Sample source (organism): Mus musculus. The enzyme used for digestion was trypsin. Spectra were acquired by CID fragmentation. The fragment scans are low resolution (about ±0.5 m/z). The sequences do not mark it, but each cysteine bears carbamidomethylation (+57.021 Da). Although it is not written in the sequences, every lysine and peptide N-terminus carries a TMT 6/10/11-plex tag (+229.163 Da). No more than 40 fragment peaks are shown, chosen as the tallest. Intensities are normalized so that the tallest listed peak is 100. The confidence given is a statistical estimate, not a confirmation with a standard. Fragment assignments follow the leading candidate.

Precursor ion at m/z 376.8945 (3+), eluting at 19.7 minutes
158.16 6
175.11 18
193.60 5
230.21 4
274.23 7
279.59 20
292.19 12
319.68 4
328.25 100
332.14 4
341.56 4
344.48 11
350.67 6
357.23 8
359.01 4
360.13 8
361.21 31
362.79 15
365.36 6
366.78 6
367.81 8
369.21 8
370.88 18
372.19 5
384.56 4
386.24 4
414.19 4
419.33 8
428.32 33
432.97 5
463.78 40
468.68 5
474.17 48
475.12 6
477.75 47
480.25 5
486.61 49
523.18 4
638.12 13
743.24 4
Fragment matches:
y1 175.11
y2 274.23
y3 361.21
y4 474.17
y7++ 372.19
b1 386.24
b4++ 328.25
b6++ 428.32
b7++ 477.75
y1-NH3 158.16
p-H2O+++ 370.88
y4 iso1 475.12
Leading candidate: RPGDLSVR - secure
Mass error: +0.2 ppm; Share of listed intensity explained: 54%; Bond coverage: 5 of 7; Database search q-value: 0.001; Protein match: SWI/SNF-related matrix-associated actin-dependent regulator of chromatin subfamily D member 3 (Smarcd3, Q6P9Z1); Taxon: Mus musculus; Measured neutral mass: 1127.662 Da